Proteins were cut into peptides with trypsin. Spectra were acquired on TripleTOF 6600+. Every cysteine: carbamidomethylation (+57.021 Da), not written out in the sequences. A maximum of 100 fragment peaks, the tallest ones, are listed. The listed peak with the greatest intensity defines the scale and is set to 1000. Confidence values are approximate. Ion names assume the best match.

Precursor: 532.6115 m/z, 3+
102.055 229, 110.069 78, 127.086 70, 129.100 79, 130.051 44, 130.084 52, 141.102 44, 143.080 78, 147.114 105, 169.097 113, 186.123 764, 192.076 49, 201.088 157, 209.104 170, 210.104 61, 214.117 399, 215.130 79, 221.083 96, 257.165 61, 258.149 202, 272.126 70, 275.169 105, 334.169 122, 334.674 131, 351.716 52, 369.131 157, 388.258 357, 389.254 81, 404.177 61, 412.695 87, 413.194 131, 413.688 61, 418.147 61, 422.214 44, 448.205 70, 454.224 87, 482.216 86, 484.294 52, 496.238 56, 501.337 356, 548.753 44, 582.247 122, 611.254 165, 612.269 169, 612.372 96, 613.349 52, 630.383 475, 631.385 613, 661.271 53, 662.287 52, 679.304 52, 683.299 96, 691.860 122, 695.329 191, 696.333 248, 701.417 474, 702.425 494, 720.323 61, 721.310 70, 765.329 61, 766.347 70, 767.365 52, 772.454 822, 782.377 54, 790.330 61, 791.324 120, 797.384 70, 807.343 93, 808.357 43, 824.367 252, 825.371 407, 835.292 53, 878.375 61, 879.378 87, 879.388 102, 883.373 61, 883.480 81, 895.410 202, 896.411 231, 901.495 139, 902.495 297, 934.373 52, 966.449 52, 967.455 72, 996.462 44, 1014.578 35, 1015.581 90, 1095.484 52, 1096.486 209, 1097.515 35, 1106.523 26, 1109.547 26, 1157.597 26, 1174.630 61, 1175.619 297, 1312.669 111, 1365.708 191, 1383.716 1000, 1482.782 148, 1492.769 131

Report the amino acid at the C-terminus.
Lysine, i.e. K.

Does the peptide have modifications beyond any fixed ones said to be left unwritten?
Negative.

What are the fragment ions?
mz,ion
147.11,y1 +K
275.17,y2 +Q
388.26,y3 +L
501.34,y4 +I
630.38,y5 +E
701.42,y6 +A
772.45,y7 +A
901.50,y8 +E
1014.58,y9 +L
1174.63,y10 +C
691.86,y12(2+) +AH
214.12,b2 +NV
422.21,b4 +AH
582.25,b5 +C
695.33,b6 +L
824.37,b7 +E
412.70,b7(2+)
895.41,b8 +A
448.21,b8(2+)
966.45,b9 +A
1095.48,b10 +E
129.10,y1-H2O
130.08,y1-NH3
258.15,y2-NH3
612.37,y5-H2O
613.35,y5-NH3
883.48,y8-H2O
1157.60,y10-NH3
1365.71,y12-NH3
807.34,b7-NH3
404.18,b7-NH3(2+)
878.38,b8-NH3
186.12,a2
257.17,a3
143.08,int. AA
201.09,int. EA
209.10,int. AH
272.13,int. EAA
369.13,int. AHC
482.22,int. AHCL
102.06,immonium E
110.07,immonium H
896.41,b8 M+1

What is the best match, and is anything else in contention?
  NVAHCLEAAEILQK, probability 99%